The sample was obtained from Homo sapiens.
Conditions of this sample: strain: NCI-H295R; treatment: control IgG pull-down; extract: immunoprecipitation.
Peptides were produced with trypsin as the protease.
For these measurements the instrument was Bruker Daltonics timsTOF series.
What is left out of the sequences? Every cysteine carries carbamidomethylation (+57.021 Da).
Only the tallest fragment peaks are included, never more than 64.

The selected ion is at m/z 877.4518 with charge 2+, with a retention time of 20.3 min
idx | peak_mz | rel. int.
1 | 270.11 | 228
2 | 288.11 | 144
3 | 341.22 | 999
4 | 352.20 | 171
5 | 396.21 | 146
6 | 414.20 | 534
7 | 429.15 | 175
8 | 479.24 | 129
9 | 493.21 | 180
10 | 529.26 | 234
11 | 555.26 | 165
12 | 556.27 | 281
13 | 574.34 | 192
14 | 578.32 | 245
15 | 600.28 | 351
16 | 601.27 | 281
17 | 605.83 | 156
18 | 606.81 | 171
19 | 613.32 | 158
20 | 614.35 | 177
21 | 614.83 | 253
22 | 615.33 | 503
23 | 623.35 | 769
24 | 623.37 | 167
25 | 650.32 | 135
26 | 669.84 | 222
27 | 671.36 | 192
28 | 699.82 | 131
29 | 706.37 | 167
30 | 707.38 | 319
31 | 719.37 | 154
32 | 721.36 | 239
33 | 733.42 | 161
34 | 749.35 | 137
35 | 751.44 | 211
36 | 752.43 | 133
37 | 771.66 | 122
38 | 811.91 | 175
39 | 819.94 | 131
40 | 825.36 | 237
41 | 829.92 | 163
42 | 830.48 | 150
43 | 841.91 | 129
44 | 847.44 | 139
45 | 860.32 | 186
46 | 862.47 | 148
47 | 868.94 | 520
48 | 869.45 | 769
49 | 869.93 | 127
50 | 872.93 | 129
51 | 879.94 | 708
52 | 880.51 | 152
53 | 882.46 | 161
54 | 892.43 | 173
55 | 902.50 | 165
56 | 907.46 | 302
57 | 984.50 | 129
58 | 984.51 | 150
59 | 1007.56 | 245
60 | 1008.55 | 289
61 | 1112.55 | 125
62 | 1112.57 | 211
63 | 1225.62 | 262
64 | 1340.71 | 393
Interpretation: DTAIQLQHQCALSLR (90%)
Formula: C73H124N24O24S | Error: -2.9 ppm | Intensity explained: 21% | Bonds covered: 6 of 14 | Residues the ladder does not order: T2-A3, I4-Q5, Q9-R15
Ions assigned: [(869.45, "p-NH3++ M+1"), (868.94, "p-NH3++"), (907.46, "b8"), (1225.62, "y10"), (529.26, "b5"), (270.11, "b3-H2O"), (1112.57, "y9"), (613.32, "y10++"), (288.11, "b3"), (847.44, "y7"), (819.94, "y14++"), (984.50, "y8")]